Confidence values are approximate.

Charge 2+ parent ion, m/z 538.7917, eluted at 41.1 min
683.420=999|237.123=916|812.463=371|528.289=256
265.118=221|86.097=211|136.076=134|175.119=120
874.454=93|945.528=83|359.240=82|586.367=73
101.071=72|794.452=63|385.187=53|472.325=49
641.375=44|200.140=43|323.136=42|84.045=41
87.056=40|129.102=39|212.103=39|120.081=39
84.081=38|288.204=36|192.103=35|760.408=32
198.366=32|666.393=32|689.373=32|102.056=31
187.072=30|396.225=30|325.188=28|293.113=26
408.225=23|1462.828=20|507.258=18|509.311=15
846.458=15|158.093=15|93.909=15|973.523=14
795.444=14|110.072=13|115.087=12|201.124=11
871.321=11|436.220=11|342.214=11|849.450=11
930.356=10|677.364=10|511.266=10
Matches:
1. TYEPNLALR	99%
PTMs: none; Cleavages seen: 7 of 8; Protein's organism: Schistosoma mansoni; Precursor neutral mass: 1075.569 Da
Assigned peaks:
| m/z | ion |
|---|---|
| 84.05 | immonium E-H2O |
| 86.10 | immonium L/I |
| 87.06 | immonium N |
| 102.06 | immonium E |
| 136.08 | immonium Y |
| 158.09 | y1-NH3 |
| 175.12 | y1 |
| 212.10 | int. PN |
| 237.12 | a2 |
| 265.12 | b2 |
| 288.20 | y2 |
| 293.11 | int. YE |
| 325.19 | int. PNL |
| 342.21 | y6 2+ |
| 359.24 | y3 |
| 396.23 | int. PNLA |
| 472.33 | y4 |
| 509.31 | int. PNLAL |
| 586.37 | y5 |
| 666.39 | y6-NH3 |
| 683.42 | y6 |
| 794.45 | y7-H2O |
| 795.44 | y7-NH3 |
| 812.46 | y7 |
Likely also present: RINTFGANVIPQQR, 3+, precursor 538.63. Ions: y4 528.29, y5 641.38, b6 689.37, b7 760.41, b8 874.45, b9 973.52

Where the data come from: Taxonomy: Schistosoma mansoni. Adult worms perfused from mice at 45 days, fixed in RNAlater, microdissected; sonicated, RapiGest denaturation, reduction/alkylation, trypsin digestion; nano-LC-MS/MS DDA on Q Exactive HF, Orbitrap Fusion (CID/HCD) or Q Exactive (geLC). Digestion enzyme: trypsin.